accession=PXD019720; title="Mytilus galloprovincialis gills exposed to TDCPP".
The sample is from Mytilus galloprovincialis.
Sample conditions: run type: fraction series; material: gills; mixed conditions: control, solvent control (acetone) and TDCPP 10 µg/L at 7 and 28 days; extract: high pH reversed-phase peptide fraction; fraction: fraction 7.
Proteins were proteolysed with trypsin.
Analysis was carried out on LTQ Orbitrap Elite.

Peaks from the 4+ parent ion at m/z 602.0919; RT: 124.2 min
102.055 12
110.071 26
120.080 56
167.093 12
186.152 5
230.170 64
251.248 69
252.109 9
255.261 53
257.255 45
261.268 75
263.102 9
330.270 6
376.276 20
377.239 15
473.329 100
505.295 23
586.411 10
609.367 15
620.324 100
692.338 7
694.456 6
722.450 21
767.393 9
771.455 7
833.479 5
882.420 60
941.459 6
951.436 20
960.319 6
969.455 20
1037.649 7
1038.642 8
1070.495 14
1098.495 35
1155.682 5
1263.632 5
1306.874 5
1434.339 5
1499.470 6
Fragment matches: 376.276 -> y_1 +K(+229.16), 473.329 -> y_2 +P, 586.411 -> y_3 +I, 377.239 -> b_1 +(+229.16)-F, 505.295 -> b_2 +Q, 620.324 -> b_3 +D, 767.393 -> b_4 +F, 882.420 -> b_5 +D, 969.455 -> b_6 +S, 1098.495 -> b_7 +E, 951.436 -> b_6-H2O, 941.459 -> a_6, 1070.495 -> a_7, 252.109 -> GGH internal, 263.102 -> DF internal, 609.367 -> GGHK(+229.16) internal, 102.055 -> imm. E, 110.071 -> imm. H, 120.080 -> imm. F, 230.170 -> intact tag
Proposed peptide: (+229.16)-FQDFDSELGGHK(+229.16)IPK(+229.16) (firm, 99%)
PTMs: a TMT 6/10/11-plex tag on the N-terminus, a TMT 6/10/11-plex tag on K12 and a TMT 6/10/11-plex tag on K15
Chemical formula: C102[13C]12H176N23[15N]3O30
Precursor mass error: +1.1 ppm
Share of listed intensity explained: 63%
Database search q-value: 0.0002
Source protein: Cytochrome P450, family 20, subfamily A (MGAL_10B066262, A0A8B6EUB2)
Order not shown by the fragments: L8-K12